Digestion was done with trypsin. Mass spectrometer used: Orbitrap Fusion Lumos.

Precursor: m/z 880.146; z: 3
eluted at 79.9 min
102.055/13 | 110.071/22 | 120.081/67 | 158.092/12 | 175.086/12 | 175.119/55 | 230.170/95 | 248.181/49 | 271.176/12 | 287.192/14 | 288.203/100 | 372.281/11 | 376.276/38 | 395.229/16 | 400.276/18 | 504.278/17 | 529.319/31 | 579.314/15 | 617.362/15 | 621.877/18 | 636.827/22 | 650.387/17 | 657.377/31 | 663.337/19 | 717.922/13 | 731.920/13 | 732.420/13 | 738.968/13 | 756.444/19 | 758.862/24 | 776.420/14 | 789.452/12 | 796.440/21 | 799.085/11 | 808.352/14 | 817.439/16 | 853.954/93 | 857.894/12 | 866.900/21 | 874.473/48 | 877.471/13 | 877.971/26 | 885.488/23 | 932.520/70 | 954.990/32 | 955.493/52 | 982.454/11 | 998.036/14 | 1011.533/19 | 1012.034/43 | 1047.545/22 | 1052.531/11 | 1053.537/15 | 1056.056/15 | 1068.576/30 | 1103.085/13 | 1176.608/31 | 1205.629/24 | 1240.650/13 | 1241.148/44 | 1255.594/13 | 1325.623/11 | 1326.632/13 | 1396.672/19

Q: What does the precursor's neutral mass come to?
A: 2637.416 Da, where the mass equals 3 times (m/z − 1.00728).

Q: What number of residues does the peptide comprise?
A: It has 18 residues.

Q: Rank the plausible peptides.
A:
1. (tmt)-GLEQVEK(tmt)GYEDW(ox)LLSEIR (prob. 90%)

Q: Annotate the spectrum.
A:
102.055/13 imm(E) | 110.071/22 ? | 120.081/67 ? | 158.092/12 y1-NH3 | 175.086/12 ? | 175.119/55 y1 | 230.170/95 cleaved tag | 248.181/49 ? | 271.176/12 y2-NH3 | 287.192/14 b1 | 288.203/100 y2 | 372.281/11 a2 | 376.276/38 ? | 395.229/16 ? | 400.276/18 b2 | 504.278/17 y4 | 529.319/31 b3 | 579.314/15 ? | 617.362/15 y5 | 621.877/18 b7²⁺ | 636.827/22 ? | 650.387/17 b8²⁺ | 657.377/31 b4 | 663.337/19 ? | 717.922/13 ? | 731.920/13 b9²⁺ | 732.420/13 b9²⁺ 13C | 738.968/13 ? | 756.444/19 b5 | 758.862/24 ? | 776.420/14 ? | 789.452/12 ? | 796.440/21 b10²⁺ | 799.085/11 ? | 808.352/14 ? | 817.439/16 ? | 853.954/93 b11²⁺ | 857.894/12 ? | 866.900/21 ? | 874.473/48 p-NH3³⁺ | 877.471/13 y12²⁺ | 877.971/26 y12²⁺ 13C | 885.488/23 b6 | 932.520/70 y7 | 954.990/32 b12²⁺ | 955.493/52 b12²⁺ 13C | 982.454/11 ? | 998.036/14 ? | 1011.533/19 b13²⁺ | 1012.034/43 b13²⁺ 13C | 1047.545/22 y8 | 1052.531/11 ? | 1053.537/15 ? | 1056.056/15 ? | 1068.576/30 ? | 1103.085/13 b15-NH3²⁺ | 1176.608/31 ? | 1205.629/24 ? | 1240.650/13 ? | 1241.148/44 ? | 1255.594/13 ? | 1325.623/11 ? | 1326.632/13 ? | 1396.672/19 y11

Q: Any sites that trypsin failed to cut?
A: Missed sites: 1, after K7.

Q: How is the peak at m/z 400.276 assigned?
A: m/z: 400.276 | Ion: b2 | Description: the first 2 residues (GL), charge 1+

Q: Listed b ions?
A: b1, b2, b3, b4, b5, b6, b7, b8, b9, b10, b11, b12 and b13.

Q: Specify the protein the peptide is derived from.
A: Alpha-actinin-3 (Actn3, O88990), residues 383 to 400.